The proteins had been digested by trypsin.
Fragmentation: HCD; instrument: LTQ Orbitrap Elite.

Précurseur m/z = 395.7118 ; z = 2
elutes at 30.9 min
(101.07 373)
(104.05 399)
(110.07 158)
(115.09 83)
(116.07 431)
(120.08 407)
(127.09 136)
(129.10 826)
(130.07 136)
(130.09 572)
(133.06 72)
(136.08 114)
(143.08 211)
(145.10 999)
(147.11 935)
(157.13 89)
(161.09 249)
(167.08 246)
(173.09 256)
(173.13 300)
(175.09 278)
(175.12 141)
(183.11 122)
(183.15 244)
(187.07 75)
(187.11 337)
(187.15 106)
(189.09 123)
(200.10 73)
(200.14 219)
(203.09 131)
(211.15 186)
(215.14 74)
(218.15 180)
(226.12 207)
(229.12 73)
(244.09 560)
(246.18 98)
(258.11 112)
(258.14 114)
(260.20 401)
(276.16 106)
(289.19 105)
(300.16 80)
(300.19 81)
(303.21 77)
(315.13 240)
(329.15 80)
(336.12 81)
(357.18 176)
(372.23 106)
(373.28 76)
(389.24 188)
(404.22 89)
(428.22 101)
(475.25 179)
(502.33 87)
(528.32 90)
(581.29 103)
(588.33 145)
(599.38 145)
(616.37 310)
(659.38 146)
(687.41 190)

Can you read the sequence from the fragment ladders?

Precursor (2+) at m/z 395.7118: neutral mass 789.409 Da.

Beginning at water plus a proton (19.018), read the y ions from the C-terminus:
y1 147.11: +128.09 = K
y2 218.15: +71.04 = A
y3 289.19: +71.04 = A
y4 404.22: +115.03 = D
y5 475.25: +71.03 = A
y6 588.33: +113.08 = L/I
y7 659.38: +71.05 = A
Last y ion to whole peptide (MH+): 131.04 = M

With a calculated mass of 789.405 Da, MAIADAAK is the matched peptide. The mass differences alone cannot distinguish L from I.

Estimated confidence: very high, 99%
Marked peaks: 147.11 = y1 +K, 218.15 = y2 +A, 289.19 = y3 +A, 404.22 = y4 +D, 475.25 = y5 +A, 588.33 = y6 +I, 659.38 = y7 +A, 203.09 = b2 +MA, 129.10 = y1-H2O, 130.09 = y1-NH3, 200.14 = y2-H2O, 175.09 = a2, 258.11 = ADA internal, 300.16 = IAD internal, 329.15 = ADAA internal, 104.05 = imm. M